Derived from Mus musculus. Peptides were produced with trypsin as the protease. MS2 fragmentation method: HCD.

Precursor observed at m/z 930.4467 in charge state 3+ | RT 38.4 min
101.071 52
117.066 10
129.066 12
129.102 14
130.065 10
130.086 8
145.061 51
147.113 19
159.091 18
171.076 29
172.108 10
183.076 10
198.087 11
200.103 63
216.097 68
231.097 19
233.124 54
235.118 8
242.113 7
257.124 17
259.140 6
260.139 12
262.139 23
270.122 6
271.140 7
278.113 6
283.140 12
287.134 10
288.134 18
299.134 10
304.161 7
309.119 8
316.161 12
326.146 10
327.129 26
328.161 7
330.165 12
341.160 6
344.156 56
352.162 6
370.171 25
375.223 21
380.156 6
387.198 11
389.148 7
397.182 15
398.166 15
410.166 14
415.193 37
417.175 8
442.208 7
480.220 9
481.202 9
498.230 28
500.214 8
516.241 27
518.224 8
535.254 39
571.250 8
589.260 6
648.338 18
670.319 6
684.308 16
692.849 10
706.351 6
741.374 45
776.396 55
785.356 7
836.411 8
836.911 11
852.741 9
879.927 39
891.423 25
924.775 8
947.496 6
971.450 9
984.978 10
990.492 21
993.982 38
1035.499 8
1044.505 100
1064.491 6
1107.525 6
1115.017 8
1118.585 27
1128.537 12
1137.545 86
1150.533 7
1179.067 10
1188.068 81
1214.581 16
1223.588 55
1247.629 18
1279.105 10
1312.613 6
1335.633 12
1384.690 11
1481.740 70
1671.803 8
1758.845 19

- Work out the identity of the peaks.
  1044.505 -> y18++; 1137.545 -> y19++; 1188.068 -> y20++; 1481.740 -> y13; 216.097 -> b3; 200.103 -> internal-AQ; 344.156 -> b4; 1223.588 -> y21++; 776.396 -> y7; 101.071 -> imm. Q; 145.061 -> b2; 741.374 -> y13++; 535.254 -> y4; 879.927 -> y15++; 993.982 -> y17++; 415.193 -> b5; 498.230 -> b6-H2O; 1118.585 -> y10; 516.241 -> b6; 327.129 -> b4-NH3; 891.423 -> y8; 262.139 -> y2; 990.492 -> y9; 375.223 -> y3; 147.113 -> y1; 231.097 -> internal-TE; 1758.845 -> y15; 159.091 -> imm. W; 648.338 -> y5; 1247.629 -> y11; 288.134 -> internal-TW; 257.124 -> internal-GAQ; 1214.581 -> y21-H2O++; 684.308 -> b7-H2O; 397.182 -> b5-H2O; 398.166 -> b5-NH3; 129.102 -> y1-H2O; 330.165 -> internal-TEV; 1128.537 -> y19-H2O++; 129.066 -> internal-GA; 316.161 -> y5-NH3++; 260.139 -> internal-TW-CO; 836.911 -> y14++ iso1; 1384.690 -> y12; 198.087 -> b3-H2O; 387.198 -> a5; 1179.067 -> y20-H2O++; 1279.105 -> y22-NH3++; 117.066 -> a2; 692.849 -> y12++; 984.978 -> y17-H2O++; 326.146 -> b4-H2O; 172.108 -> internal-AQ-CO; 417.175 -> internal-WTE; 1035.499 -> y18-H2O++; 130.086 -> y1-NH3; 518.224 -> y4-NH3; 836.411 -> y14++; 235.118 -> internal-PH; 1671.803 -> y14; 924.775 -> prec-NH3+++; 389.148 -> internal-C[Carbamidomethyl]LD; 271.140 -> internal-AQA; 785.356 -> b8-H2O; 328.161 -> internal-GAQA; 706.351 -> internal-PHEKVD; 278.113 -> internal-SW[Trp->Kynurenin]; 270.122 -> internal-TW-H2O

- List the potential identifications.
  SGAQATWTEVSW[Trp->Kynurenin]PHEKVDGALC[Carbamidomethyl]LDK
Conf.: 90%